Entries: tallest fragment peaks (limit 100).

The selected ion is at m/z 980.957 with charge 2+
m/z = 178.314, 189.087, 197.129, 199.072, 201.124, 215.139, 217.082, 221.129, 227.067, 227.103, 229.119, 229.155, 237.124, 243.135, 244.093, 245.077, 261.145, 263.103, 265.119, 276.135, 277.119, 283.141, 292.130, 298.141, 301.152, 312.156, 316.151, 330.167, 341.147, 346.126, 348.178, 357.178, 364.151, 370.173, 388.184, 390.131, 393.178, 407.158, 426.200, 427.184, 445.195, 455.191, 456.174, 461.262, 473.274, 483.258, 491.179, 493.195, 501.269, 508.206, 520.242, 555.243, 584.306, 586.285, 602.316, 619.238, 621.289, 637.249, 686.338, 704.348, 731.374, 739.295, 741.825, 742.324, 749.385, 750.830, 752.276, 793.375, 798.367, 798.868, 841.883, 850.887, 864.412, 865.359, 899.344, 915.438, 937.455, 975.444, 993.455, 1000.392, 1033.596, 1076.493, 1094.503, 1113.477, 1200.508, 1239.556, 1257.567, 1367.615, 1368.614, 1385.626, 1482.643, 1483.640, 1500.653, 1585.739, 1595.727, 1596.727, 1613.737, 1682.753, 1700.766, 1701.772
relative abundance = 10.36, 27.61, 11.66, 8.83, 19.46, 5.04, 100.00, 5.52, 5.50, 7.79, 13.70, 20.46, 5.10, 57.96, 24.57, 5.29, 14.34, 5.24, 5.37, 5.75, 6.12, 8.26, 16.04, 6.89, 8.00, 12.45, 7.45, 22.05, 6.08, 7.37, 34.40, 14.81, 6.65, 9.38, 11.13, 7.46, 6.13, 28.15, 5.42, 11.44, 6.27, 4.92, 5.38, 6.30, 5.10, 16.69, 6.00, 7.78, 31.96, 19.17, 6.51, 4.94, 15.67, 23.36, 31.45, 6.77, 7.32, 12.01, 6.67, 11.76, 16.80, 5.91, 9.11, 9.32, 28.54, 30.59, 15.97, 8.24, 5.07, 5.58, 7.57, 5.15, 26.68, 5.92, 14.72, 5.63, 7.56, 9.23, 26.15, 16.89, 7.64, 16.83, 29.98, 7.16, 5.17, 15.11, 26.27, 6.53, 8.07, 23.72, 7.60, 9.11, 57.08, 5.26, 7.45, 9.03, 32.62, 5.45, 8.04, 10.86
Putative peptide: GDKSLTFN(deam)ETYQDISEL
Estimated probability: 99%
Close rivals: none in contention
Modifications: deamidation on N8; Cleavages seen: 13 of 16; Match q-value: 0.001; Protein's organism: Homo sapiens
Interpreted peaks:
  189.087 SE-CO internal
  197.129 LT-H2O internal
  199.072 SE-H2O internal
  201.124 SL internal
  215.139 LT internal
  217.082 SE internal
  227.067 N(deam)E-H2O internal
  229.119 DI internal
  237.124 TY-CO internal
  243.135 y2-H2O
  244.093 QD internal
  245.077 N(deam)E internal
  261.145 y2
  263.103 FN(deam) internal
  265.119 TY internal
  283.141 b3-H2O
  292.130 YQ internal
  298.141 DIS-H2O internal
  301.152 b3
  316.151 DIS internal
  330.167 y3-H2O
  346.126 N(deam)ET internal
  348.178 y3
  357.178 QDI internal
  364.151 TFN(deam) internal
  370.173 b4-H2O
  388.184 b4
  393.178 TYQ internal
  407.158 YQD internal
  445.195 DISE internal
  461.262 y4
  473.274 a5
  483.258 b5-H2O
  493.195 TFN(deam)E internal
  501.269 b5
  508.206 TYQD internal
  520.242 YQDI internal
  584.306 b6-H2O
  602.316 b6
  686.338 y6-H2O
  704.348 y6
  731.374 b7-H2O
  741.825 b13-H2O 2+
  742.324 b13-NH3 2+
  749.385 b7
  750.830 b13 2+
  798.367 b14-H2O 2+
  798.868 b14-H2O 2+ 13C
  841.883 b15-H2O 2+
  850.887 b15 2+
  864.412 b8
  975.444 b9-H2O
  993.455 b9
  1076.493 b10-H2O
  1094.503 b10
  1239.556 b11-H2O
  1257.567 b11
  1367.615 b12-H2O
  1368.614 b12-H2O 13C
  1385.626 b12
  1482.643 b13-H2O
  1483.640 b13-H2O 13C
  1500.653 b13
  1585.739 a14
  1595.727 b14-H2O
  1596.727 b14-H2O 13C
  1613.737 b14
  1682.753 b15-H2O
  1700.766 b15
  1701.772 b15 13C

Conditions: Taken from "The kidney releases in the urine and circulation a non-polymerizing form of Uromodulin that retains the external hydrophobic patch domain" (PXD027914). Derived from Homo sapiens. Sample details: method: Orbitrap Fusion Lumos, chymotrypsin digest, EThcD. Digestion enzyme: chymotrypsin. Dissociation method: HCD.